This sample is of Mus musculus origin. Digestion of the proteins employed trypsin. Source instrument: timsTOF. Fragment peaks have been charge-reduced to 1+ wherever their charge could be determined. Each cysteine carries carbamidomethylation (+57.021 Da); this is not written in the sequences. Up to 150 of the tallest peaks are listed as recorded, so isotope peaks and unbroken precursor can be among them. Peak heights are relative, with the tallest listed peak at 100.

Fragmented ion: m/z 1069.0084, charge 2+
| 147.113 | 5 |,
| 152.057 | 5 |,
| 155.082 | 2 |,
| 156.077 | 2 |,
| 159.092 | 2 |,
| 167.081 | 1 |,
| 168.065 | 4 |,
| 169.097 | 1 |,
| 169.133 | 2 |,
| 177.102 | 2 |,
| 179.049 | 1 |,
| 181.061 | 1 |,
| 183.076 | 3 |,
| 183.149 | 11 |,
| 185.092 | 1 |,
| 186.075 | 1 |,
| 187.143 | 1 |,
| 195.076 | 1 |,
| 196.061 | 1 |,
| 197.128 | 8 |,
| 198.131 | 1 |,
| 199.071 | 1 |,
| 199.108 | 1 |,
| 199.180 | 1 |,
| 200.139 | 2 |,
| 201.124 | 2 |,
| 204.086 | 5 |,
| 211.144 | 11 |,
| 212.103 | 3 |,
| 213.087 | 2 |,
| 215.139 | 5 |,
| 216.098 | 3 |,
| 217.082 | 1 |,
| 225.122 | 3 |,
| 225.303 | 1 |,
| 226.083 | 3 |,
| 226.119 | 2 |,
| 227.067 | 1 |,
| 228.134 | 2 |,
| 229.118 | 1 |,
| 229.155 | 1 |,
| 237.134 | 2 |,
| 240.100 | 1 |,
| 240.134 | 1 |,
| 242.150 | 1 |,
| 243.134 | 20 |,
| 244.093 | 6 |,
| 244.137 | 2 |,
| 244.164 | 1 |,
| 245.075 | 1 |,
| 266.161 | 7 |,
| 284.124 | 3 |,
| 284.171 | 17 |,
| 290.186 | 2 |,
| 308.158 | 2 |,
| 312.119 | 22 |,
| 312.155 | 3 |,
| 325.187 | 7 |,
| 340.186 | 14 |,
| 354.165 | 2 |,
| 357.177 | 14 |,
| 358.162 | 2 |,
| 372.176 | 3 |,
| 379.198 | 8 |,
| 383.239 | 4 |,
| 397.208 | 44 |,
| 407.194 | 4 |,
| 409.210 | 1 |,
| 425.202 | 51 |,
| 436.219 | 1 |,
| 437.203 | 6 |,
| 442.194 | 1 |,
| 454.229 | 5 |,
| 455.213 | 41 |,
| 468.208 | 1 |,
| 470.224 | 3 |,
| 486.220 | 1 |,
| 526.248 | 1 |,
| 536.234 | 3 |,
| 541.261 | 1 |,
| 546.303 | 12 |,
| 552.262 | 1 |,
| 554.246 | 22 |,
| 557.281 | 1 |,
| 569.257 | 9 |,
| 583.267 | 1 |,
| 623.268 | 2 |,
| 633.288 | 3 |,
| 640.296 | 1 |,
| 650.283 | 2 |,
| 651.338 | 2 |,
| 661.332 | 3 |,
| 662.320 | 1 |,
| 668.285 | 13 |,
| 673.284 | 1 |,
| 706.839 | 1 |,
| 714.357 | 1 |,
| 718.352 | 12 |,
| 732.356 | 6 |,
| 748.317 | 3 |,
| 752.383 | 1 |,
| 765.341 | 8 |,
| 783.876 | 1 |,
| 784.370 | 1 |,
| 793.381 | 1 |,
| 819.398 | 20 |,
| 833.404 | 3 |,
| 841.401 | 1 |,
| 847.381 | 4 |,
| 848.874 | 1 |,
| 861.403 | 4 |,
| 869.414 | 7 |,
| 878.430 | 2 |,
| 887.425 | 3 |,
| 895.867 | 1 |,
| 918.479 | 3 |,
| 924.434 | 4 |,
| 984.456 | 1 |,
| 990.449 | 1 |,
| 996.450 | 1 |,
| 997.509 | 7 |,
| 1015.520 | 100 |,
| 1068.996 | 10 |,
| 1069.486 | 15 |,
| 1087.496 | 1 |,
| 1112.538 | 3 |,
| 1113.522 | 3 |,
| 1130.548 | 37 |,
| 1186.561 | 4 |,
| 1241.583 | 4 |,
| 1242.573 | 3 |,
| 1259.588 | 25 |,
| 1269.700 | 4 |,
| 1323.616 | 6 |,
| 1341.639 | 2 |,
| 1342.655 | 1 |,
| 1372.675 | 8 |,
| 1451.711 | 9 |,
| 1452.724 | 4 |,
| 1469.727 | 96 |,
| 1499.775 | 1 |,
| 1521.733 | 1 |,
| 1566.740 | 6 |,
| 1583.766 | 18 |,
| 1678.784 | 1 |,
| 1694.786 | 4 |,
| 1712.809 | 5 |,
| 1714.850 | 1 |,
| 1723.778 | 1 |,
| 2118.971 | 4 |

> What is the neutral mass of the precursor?
Evaluating 2 × (m/z − 1.00728) gives 2136.002 Da.

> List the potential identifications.
(-17.03)-QAEIENPLEDPVTGDYVHK, 0.99

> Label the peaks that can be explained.
147.113,y1
155.082,a2
169.133,int(PV-CO)
183.076,b2
183.149,int(PL-CO)
185.092,int(DP-CO)
197.128,int(PV)
198.131,int(PV) M+1
201.124,int(VT)
211.144,int(PL)
212.103,int(NP)
213.087,int(DP)
215.139,int(EI-CO)
216.098,int(EN-CO)
217.082,int(ED-CO)
225.122,int(EI-H2O)
226.083,int(EN-H2O)
227.067,int(ED-H2O)
237.134,int(VH)
243.134,int(EI)
244.093,int(EN)
244.137,int(EI) M+1
245.075,int(ED)
266.161,y2-H2O
284.124,a3
284.171,y2
312.119,b3
312.155,int(DPV)
325.187,int(NPL)
340.186,int(PLE)
354.165,int(EIE-H2O)
357.177,int(IEN)
358.162,int(LED)
372.176,int(EIE)
383.239,y3
397.208,a4
407.194,b4-H2O
425.202,b4
454.229,int(IENP)
455.213,int(PLED)
470.224,int(PVTGD)
486.220,int(EIEN)
526.248,a5
536.234,b5-H2O
546.303,y4
554.246,b5
633.288,int(PVTGDY)
640.296,a6
650.283,b6-H2O
651.338,int(PLEDPV)
661.332,y5
668.285,b6
718.352,y6
748.317,b7-NH3
765.341,b7
783.876,y14-NH3^2
819.398,y7
861.403,b8-NH3
878.430,b8
990.449,b9-NH3
997.509,y9-H2O
1015.520,y9
1112.538,y10-H2O
1113.522,y10-NH3
1130.548,y10
1241.583,y11-H2O
1259.588,y11
1372.675,y12
1451.711,y13-H2O
1452.724,y13-H2O M+1
1469.727,y13
1566.740,y14-NH3
1583.766,y14
1712.809,y15

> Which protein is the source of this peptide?
V-type proton ATPase 116 kDa subunit a 1 (Atp6v0a1, Q9Z1G4), residues 206 to 224.